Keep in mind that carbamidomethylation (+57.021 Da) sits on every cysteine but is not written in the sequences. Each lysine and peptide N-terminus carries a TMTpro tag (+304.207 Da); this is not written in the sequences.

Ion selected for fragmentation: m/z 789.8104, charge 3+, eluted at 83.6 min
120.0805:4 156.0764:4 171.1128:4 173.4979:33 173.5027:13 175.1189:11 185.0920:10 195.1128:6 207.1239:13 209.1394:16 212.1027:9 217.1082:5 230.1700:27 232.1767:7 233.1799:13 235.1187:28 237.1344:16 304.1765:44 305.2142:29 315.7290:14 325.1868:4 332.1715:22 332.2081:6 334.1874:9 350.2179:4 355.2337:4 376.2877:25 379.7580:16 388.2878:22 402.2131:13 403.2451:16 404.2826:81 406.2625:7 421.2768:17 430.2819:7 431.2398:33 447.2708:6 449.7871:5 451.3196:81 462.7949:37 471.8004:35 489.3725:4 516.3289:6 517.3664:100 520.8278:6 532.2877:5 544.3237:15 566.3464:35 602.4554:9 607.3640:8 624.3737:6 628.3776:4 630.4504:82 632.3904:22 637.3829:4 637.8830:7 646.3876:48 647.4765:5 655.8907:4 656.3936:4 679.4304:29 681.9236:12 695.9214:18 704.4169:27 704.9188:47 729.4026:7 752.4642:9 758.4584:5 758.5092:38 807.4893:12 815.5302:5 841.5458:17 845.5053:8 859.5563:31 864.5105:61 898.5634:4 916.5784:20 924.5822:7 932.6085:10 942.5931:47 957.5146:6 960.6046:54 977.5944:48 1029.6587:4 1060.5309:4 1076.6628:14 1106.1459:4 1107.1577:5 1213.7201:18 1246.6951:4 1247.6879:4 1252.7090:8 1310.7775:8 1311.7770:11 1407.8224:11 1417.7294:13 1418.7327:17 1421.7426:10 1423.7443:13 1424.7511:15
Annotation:
ion	m/z
IG internal	171.1128
PP internal	195.1128
PH-28 internal	207.1239
HV-28 internal	209.1394
PH internal	235.1187
HV internal	237.1344
cleaved tag	305.2142
PPH internal	332.1715
PHV internal	334.1874
HVI internal	350.2179
LLQ internal	355.2337
a1	376.2877
b1	404.2826
PPHV internal	431.2398
PHVI internal	447.2708
y1	451.3196
a2	489.3725
b2	517.3664
PPHVI internal	544.3237
y2	566.3464
a3	602.4554
y8^2	607.3640
b3	630.4504
b9-18^2	637.3829
b9^2	646.3876
y9^2	655.8907
y9^2 iso1	656.3936
y3	679.4304
b10^2	695.9214
y10^2	704.4169
y10^2 iso1	704.9188
b11^2	752.4642
b4	758.5092
y4	807.4893
b5-18	841.5458
b5	859.5563
y5	864.5105
a6	932.6085
b6-18	942.5931
b6	960.6046
y6	977.5944
y7	1076.6628
y8	1213.7201
y9	1310.7775
y9 iso1	1311.7770
y10	1407.8224
Call: VLLQTTPPHVIGQLDK, high
Theoretical neutral mass: 2366.4183 Da | Mass error: -3.8 ppm | Share of listed intensity explained: 66% | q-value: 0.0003 | Protein: Zinc transporter 6 (Slc30a6, A0A8J8YBF1) | Protein positions: 258-273

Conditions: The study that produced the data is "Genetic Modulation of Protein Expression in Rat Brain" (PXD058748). Organism(s): Rattus norvegicus. Sample details: material: whole brain. Proteolysis was carried out with trypsin. Note that the data were acquired on Orbitrap Fusion with HCD fragmentation.